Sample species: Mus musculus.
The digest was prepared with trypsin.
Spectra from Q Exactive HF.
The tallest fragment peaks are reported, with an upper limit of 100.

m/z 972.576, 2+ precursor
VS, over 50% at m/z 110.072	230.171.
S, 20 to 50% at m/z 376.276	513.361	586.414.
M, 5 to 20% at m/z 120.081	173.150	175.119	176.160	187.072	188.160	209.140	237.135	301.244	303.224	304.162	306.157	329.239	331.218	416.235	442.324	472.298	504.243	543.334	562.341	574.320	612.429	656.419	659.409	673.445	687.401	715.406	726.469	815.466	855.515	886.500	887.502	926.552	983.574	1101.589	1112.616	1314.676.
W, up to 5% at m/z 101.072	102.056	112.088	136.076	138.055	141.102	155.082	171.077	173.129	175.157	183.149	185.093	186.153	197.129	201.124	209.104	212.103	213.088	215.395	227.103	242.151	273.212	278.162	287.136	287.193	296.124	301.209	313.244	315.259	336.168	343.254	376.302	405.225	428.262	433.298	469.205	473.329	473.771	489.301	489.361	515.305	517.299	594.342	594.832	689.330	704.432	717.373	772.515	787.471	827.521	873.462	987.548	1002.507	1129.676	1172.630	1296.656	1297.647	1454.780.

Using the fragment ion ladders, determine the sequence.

Precursor record: m/z 972.576 | charge 2+ | neutral mass 1943.137 Da.

Here is the y series, read from the C-terminus and starting from water plus a proton (19.018):
y1 376.276: +357.258 = K(+229.16)
y2 489.361: +113.085 = L/I
y3 586.414: +97.053 = P
y4 673.445: +87.031 = S
y5 772.515: +99.070 = V
y(n) 1129.676: +357.161 = residues left unassigned
From the last y ion up to MH+: 814.47 = residues left unassigned

b fragments, read from the N-terminus, starting with one proton (1.007):
b1 331.218: +330.211 = T with the terminal +229.16
b2 517.299: +186.081 = W
b3 574.320: +57.021 = G
b4 687.401: +113.081 = L/I
b5 815.466: +128.065 = Q
b6 886.500: +71.034 = A
b7 987.548: +101.048 = T
b8 1101.589: +114.041 = N
b9 1172.630: +71.041 = A

Record: peptide (tmt)-TWGLQATNAVSPLK(tmt), matched; mass 1943.125 Da, calculated. The steps do not tell L from I, so the letters chosen there are not shown by the ladders.

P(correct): 99%
Explained peaks: 101.072 = Imm-Q, 230.171 = tag ion, 287.136 = internal ATN, 303.224 = a1, 331.218 = b1, 376.276 = y1, 489.301 = a2, 489.361 = y2, 517.299 = b2, 574.320 = b3, 586.414 = y3, 656.419 = y4-NH3, 659.409 = a4, 673.445 = y4, 687.401 = b4, 772.515 = y5, 787.471 = a5, 815.466 = b5, 886.500 = b6, 887.502 = b6 13C, 987.548 = b7, 1101.589 = b8, 1129.676 = y9, 1172.630 = b9